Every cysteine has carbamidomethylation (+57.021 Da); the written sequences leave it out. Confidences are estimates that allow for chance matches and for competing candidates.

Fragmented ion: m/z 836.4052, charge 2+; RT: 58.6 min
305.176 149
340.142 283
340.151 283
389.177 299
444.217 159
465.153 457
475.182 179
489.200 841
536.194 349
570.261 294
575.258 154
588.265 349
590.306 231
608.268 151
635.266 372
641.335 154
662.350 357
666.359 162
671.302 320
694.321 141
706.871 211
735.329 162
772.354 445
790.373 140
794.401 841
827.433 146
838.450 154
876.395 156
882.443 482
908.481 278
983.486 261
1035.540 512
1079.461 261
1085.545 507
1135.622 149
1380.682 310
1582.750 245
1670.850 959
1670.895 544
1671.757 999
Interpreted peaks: y6+ at 641.34, y9+ +PSG at 882.44, y10+ +T at 983.49, b4+ at 489.20, b5+ +V at 588.27, b7+ +TT at 790.37, b13+ at 1380.68, b15+ +AM at 1582.75, b3-H2O+ at 340.15, b5-H2O+ at 570.26, b6-H2O+ at 671.30, b7-H2O+ at 772.35
Best hit: EIDMVTTPSGHLVAMA (prob. 0.90)
PTMs: none; Precursor error: -2.9 ppm; Matched intensity: 31%; Backbone bonds with an ion: 7 of 15; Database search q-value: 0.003; Precursor neutral mass: 1670.796 Da

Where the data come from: The sample was digested using trypsin.